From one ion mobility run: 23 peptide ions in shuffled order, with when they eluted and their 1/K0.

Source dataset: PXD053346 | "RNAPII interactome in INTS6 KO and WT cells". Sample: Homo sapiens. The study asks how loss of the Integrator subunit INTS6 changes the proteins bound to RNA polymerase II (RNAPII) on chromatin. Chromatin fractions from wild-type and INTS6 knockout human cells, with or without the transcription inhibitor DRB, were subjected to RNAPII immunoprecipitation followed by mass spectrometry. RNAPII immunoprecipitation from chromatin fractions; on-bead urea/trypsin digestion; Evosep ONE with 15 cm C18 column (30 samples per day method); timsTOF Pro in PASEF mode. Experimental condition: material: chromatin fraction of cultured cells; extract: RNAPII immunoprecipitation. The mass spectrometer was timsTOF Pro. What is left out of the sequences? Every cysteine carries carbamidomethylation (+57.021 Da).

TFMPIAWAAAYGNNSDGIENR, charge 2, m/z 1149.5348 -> 1/K0 1.213, RT 39.5 min
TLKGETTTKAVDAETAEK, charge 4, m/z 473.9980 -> 1/K0 0.821, RT 9.7 min
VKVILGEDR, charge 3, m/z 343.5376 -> 1/K0 0.708, RT 14.0 min
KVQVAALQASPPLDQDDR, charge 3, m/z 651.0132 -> 1/K0 0.829, RT 20.8 min
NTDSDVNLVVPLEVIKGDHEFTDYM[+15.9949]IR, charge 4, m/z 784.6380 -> 1/K0 0.958, RT 37.8 min
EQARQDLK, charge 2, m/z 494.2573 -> 1/K0 0.821, RT 12.1 min
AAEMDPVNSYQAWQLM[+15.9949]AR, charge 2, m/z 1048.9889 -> 1/K0 1.143, RT 30.1 min
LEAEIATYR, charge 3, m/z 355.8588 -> 1/K0 0.710, RT 19.2 min
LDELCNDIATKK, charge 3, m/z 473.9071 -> 1/K0 0.735, RT 15.5 min
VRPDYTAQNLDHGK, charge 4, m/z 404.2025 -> 1/K0 0.729, RT 10.7 min
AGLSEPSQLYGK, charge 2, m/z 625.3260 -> 1/K0 0.899, RT 19.1 min
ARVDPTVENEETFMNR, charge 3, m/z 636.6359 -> 1/K0 0.811, RT 19.7 min
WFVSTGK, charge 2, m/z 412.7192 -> 1/K0 0.749, RT 20.4 min
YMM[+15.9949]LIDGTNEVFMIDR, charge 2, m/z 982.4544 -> 1/K0 1.140, RT 38.1 min
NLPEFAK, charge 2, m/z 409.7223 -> 1/K0 0.787, RT 18.6 min
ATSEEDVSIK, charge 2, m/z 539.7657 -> 1/K0 0.811, RT 11.7 min
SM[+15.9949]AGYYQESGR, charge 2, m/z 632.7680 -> 1/K0 0.884, RT 9.9 min
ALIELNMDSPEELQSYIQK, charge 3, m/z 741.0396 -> 1/K0 0.918, RT 39.1 min
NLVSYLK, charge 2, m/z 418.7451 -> 1/K0 0.769, RT 23.5 min
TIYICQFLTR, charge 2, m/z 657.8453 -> 1/K0 0.937, RT 34.7 min
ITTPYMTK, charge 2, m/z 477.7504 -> 1/K0 0.805, RT 16.1 min
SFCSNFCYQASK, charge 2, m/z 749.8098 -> 1/K0 0.961, RT 20.7 min
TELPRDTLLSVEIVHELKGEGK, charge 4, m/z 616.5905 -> 1/K0 0.844, RT 31.0 min